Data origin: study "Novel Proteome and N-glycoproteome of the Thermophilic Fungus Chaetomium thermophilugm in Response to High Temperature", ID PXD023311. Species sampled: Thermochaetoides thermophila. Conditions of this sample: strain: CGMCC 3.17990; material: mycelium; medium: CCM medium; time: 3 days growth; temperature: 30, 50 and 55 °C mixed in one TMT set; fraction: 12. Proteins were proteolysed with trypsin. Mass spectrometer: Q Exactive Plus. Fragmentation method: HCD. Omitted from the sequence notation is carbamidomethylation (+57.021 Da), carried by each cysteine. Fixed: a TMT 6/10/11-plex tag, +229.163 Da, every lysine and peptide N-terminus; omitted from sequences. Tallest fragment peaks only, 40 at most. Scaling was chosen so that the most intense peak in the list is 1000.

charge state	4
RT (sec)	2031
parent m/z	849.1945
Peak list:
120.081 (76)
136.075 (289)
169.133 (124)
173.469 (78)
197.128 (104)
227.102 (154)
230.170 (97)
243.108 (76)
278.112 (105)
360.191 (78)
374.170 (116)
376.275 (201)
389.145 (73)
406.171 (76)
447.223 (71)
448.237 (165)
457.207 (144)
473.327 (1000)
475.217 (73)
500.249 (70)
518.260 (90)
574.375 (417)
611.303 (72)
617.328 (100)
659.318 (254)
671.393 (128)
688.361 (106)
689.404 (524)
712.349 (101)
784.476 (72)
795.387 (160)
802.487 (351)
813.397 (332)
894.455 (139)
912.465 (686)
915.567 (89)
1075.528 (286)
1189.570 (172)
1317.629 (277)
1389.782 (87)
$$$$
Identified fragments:
120.081  F immonium
136.075  Y immonium
169.133  int. PV-CO
197.128  int. PV
227.102  int. PE
230.170  intact tag
243.108  int. NQ
278.112  int. YN
360.191  int. PVY
374.170  int. PEF
376.275  y1
406.171  int. YNQ
447.223  int. PVYS
448.237  b1
473.327  y2
475.217  int. PEFT
518.260  int. PVYSA
574.375  y3
611.303  b2
617.328  int. PVYSAV
671.393  y4-H2O
689.404  y4
712.349  b3
784.476  y5-H2O
795.387  b4-H2O
802.487  y5
813.397  b4
894.455  b5-H2O
912.465  b5
915.567  y6
1075.528  b6
1189.570  b7
1317.629  b8
1389.782  y10
Peptide candidates:
- W[+31.9898]YTTVYNQPVYSAVAPEFTLLDTPK (0.90)
Modified residues: dioxidation on W1
Theoretical neutral mass: 3392.7586 Da
Mass error: -2.9 ppm
Matched intensity: 90%
Cleavages seen: 15 of 24
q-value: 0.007
Protein: Elongation factor 1-gamma-like protein (CTHT_0067860, G0SGX0)
Residues: 188-212
Measured neutral mass: 3392.749 Da
Order taken from the database: P9-A15, P16-T19